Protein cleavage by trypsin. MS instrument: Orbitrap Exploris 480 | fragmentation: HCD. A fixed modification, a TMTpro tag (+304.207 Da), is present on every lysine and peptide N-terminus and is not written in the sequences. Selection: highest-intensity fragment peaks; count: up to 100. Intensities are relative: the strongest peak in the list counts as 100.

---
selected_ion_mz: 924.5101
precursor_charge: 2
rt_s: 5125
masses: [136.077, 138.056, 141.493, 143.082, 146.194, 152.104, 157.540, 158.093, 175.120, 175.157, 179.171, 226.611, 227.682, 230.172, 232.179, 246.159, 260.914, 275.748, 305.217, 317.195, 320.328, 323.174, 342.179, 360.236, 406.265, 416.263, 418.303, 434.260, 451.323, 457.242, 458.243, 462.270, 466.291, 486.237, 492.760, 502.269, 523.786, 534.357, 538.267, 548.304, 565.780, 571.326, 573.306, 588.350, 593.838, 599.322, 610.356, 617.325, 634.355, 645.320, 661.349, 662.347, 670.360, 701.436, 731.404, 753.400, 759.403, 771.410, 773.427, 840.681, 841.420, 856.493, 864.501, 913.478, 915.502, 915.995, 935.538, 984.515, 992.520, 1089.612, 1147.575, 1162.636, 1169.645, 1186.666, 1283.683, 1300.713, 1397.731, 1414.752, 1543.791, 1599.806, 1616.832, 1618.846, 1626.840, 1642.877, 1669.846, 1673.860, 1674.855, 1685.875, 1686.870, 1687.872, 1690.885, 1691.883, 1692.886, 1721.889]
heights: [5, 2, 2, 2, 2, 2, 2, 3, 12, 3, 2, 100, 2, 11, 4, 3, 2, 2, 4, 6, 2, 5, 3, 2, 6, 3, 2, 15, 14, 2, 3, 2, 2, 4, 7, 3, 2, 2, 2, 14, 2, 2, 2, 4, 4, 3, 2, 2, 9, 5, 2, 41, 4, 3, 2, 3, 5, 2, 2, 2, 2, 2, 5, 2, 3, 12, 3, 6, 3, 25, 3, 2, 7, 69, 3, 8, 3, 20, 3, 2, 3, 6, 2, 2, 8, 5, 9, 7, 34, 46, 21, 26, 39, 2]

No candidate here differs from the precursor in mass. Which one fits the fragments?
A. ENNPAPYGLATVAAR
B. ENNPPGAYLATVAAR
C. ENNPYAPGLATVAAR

(B)
Series b and y, matched ions: 17 for A, 20 for B and 17 for C.

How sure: 99%
Peak annotations: y1 (175.120); y2 (246.159); y3 (317.195); y4 (416.263); y6 (588.350); y7 (701.436); y8 (864.501); y9 (935.538); y11 (1089.612); y12 (1186.666); y12++ (593.838); y13 (1300.713); y14 (1414.752); b1 (434.260); b2 (548.304); b3 (662.347); b4 (759.403); b6 (913.478); b7 (984.515); b8 (1147.575); y1-NH3 (158.093); y6-NH3 (571.326); y12-NH3 (1169.645); y13-NH3 (1283.683); y14-NH3 (1397.731); b3-NH3 (645.320); a1 (406.265); a3 (634.355); a4 (731.404); precursor-H2O++ (915.502); precursor-NH3++ (915.995); internal AA (143.082); internal PPGA (323.174); internal PPGAY (486.237); internal PGAYL (502.269); internal PGAYLA (573.306); internal PPGAYL (599.322); imm Y (136.077); tag ion (305.217)